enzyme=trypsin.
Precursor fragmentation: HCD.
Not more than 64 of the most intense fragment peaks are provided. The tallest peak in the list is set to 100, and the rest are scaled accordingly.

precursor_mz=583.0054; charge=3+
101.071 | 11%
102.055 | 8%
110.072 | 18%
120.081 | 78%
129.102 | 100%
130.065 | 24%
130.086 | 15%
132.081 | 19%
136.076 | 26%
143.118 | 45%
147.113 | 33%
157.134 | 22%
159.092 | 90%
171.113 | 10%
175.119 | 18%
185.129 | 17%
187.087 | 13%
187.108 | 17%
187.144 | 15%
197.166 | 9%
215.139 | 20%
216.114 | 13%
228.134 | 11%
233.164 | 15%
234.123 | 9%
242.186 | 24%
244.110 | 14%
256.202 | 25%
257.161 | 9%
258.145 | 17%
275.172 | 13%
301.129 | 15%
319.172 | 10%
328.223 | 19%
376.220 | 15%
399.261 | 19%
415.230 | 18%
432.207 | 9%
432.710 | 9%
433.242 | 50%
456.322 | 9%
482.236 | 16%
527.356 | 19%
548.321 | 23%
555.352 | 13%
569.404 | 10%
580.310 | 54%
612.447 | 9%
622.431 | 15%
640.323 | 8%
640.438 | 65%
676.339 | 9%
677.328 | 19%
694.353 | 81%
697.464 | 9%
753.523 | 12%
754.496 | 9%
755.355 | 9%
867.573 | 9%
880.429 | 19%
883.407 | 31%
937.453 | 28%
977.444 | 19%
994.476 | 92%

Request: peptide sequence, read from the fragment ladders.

The neutral mass is 1745.994 Da for the 3+ precursor at m/z 583.0054.

Reading from the C-terminal end, the y series starts at water plus a proton (19.018):
y1 147.113: +128.095 = K
y2 275.172: +128.059 = Q
y3 376.220: +101.048 = T
y4 433.242: +57.022 = G
y5 580.310: +147.068 = F
y6 694.353: +114.043 = N
y7 880.429: +186.076 = W
y8 937.453: +57.024 = G
y9 994.476: +57.023 = G
End of the y ladder to MH+: 752.53 = a gap, not read here

Take a proton (1.007) as the start and read the b series from the N-terminus:
b2 242.186: +241.179 = a gap (could be K + L/I, in either order)
b4 456.322: +214.136 = a gap (could be L/I + T, in either order)
b5 569.404: +113.082 = L/I
b6 640.438: +71.034 = A
b7 753.523: +113.085 = L/I
b? 867.573: +114.050 = a gap consistent with N, or G + G

These singly charged ions give only part of the sequence: <241.179><214.136>LALGGWNFGTQK. L is written for L/I.

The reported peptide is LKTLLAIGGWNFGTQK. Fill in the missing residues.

241.179 Da is LK, whose residues add up to 241.179.
214.136 Da is TL, whose residues add up to 214.132.
Peptide mass: 1745.983 Da (calculated).

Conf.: near certain, 99%
Annotation:
129.102	y_1-H2O
994.476	y_9
159.092	imm. W
694.353	y_6
120.081	imm. F
640.438	b_6
580.310	y_5
433.242	y_4
143.118	IG-CO internal
147.113	y_1
937.453	y_8
242.186	b_2
157.134	LA-CO internal
215.139	TL internal
399.261	TLLA internal
977.444	y_9-NH3
677.328	y_6-NH3
328.223	TLL internal
880.429	y_7
415.230	y_4-H2O
258.145	y_2-NH3
185.129	LA internal
187.144	TL-CO internal
622.431	b_6-H2O
376.220	y_3
130.086	y_1-NH3
301.129	WN internal
244.110	GW internal
275.172	y_2
216.114	GW-CO internal
753.523	b_7
101.071	imm. Q
228.134	IGG internal
171.113	IG internal
569.404	b_5
612.447	a_6
676.339	y_6-H2O
432.710	y_7-NH3++ M+1
867.573	b_9
432.207	y_7-NH3++
456.322	b_4
257.161	y_2-H2O